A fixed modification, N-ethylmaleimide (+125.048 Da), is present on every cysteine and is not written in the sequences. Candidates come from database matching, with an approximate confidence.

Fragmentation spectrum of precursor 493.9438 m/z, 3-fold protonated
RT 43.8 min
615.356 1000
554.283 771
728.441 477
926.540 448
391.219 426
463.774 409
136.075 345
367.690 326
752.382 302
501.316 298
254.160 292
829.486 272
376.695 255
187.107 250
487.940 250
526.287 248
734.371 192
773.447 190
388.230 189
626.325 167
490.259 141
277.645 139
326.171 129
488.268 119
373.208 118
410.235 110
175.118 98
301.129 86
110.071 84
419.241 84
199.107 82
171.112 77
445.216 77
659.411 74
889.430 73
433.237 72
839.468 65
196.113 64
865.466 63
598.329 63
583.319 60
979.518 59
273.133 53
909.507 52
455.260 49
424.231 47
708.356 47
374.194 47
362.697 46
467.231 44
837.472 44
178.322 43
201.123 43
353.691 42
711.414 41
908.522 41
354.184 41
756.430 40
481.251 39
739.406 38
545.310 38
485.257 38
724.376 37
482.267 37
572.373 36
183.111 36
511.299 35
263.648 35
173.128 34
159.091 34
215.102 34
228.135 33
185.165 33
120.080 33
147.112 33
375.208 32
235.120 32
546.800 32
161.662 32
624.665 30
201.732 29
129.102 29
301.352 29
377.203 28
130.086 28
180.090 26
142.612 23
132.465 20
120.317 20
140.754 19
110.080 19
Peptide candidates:
  RPHYPTINLNVR	99%
Modified residues: none
Calculated monoisotopic mass: 1478.8106 Da
Precursor mass error: -0.7 ppm
Share of listed intensity explained: 81%
Backbone bonds with an ion: 9 of 11
Peak labels:
110.071  imm H
136.075  imm Y
171.112  int(PT-CO)
175.118  y1+
187.107  b3-H2O++
196.113  b3++
199.107  int(PT)
228.135  int(IN)
235.120  int(PH)
254.160  b2+
273.133  int(HY-CO)
277.645  b4++
301.129  int(HY)
326.171  b5++
367.690  b6-H2O++
373.208  b3-H2O+
374.194  b3-NH3+
376.695  b6++
388.230  y3+
391.219  b3+
424.231  b7-H2O++
433.237  b7++
455.260  y8-NH3++
463.774  y8++
481.251  b8-H2O++
487.940  precursor-H2O+++
488.268  precursor-NH3+++
490.259  b8++
501.316  y4+
526.287  a4+
545.310  y9++
546.800  b9++
554.283  b4+
598.329  y5-NH3+
615.356  y5+
711.414  y6-NH3+
728.441  y6+
734.371  b6-H2O+
752.382  b6+
829.486  y7+
837.472  a7+
865.466  b7+
908.522  y8-H2O+
909.507  y8-NH3+
926.540  y8+
979.518  b8+

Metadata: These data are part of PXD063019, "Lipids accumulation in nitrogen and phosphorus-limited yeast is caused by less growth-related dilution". Species in the dataset: Yarrowia lipolytica and Rhodotorula toruloides. The sample: strain: IFO0880; material: cells; method: label-free data-dependent acquisition, Orbitrap Fusion Lumos. Digestion: trypsin. Fragmented by HCD.